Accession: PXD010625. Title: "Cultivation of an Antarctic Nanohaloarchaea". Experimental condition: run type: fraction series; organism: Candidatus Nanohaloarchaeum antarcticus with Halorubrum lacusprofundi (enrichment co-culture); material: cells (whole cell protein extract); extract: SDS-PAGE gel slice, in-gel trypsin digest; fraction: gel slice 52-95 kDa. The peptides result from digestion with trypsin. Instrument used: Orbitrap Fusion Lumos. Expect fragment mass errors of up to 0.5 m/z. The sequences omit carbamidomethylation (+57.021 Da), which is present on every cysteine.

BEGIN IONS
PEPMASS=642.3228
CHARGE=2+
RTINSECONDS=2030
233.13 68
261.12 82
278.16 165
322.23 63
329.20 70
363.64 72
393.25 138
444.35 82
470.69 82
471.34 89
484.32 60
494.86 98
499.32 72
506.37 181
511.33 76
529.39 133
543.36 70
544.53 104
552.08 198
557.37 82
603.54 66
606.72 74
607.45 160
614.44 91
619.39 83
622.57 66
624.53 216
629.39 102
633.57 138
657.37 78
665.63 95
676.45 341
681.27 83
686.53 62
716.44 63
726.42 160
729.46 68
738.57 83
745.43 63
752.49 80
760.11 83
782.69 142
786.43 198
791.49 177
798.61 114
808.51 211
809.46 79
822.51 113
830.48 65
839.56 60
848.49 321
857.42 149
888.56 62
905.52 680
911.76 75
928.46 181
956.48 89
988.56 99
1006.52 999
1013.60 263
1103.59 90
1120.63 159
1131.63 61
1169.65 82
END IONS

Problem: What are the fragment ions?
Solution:
mz,ion
322.23,y2 +FR
393.25,y3 +A
506.37,y4 +I
619.39,y5 +L
676.45,y6 +G
791.49,y7 +D
848.49,y8 +G
905.52,y9 +G
1006.52,y10 +T
1120.63,y11 +N
278.16,b2 +YN
830.48,y8-H2O
888.56,y9-NH3
988.56,y10-H2O
1103.59,y11-NH3
261.12,b2-NH3
633.57,parent-H2O++

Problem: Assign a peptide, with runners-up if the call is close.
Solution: YNTGGDGLIAFR [firm]

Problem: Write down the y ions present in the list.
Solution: y2, y3, y4, y5, y6, y7, y8, y9, y10 and y11.